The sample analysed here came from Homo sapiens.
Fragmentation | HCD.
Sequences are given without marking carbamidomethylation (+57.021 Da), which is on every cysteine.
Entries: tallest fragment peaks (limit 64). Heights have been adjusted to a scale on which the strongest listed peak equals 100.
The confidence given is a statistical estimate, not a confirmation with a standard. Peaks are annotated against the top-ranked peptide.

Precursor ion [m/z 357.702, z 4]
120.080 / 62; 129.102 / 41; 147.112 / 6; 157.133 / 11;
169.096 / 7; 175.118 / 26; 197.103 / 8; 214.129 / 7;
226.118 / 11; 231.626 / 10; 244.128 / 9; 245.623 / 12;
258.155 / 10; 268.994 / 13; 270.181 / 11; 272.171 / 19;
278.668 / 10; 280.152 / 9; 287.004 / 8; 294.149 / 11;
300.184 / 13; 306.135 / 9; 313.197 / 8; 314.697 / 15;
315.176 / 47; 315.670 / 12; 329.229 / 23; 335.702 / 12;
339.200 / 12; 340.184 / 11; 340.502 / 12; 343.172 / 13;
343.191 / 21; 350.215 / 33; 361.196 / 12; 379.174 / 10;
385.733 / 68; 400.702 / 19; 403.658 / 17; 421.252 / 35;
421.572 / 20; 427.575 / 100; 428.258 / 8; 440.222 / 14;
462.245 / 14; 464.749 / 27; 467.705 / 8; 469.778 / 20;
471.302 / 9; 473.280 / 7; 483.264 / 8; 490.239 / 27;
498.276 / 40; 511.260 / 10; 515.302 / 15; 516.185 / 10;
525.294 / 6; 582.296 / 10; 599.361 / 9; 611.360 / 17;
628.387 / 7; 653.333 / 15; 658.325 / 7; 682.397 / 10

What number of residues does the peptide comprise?
A total of 13 residues.

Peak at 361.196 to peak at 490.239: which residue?
Spacing 129.043 -> glutamate (E), residue mass 129.043.

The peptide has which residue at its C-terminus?
That is arginine (R).

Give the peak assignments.
| m/z | ion |
|---|---|
| 175.118 | y1 +R |
| 272.171 | y2 +P |
| 515.302 | y4 +SR |
| 258.155 | y4++ |
| 628.387 | y5 +I |
| 314.697 | y5++ |
| 350.215 | y6++ +A |
| 385.733 | y7++ +A |
| 421.252 | y8++ +A |
| 469.778 | y9++ +P |
| 427.575 | y12+++ +GRE |
| 361.196 | b3 +FGR |
| 490.239 | b4 +E |
| 245.623 | b4++ |
| 294.149 | b5++ +P |
| 658.325 | b6 +A |
| 400.702 | b8++ +AA |
| 498.276 | y4-NH3 |
| 611.360 | y5-NH3 |
| 682.397 | y6-NH3 |
| 525.294 | y10-H2O++ |
| 462.245 | a4 |
| 169.096 | int. PA |
| 214.129 | int. GR |
| 343.172 | int. GRE |
| 428.258 | int. AISR |
| 440.222 | int. GREP |
| 120.080 | imm. F |

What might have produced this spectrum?
FGREPAAAISRPR
Probability correct: 0.99
Lower-ranked matches: nothing close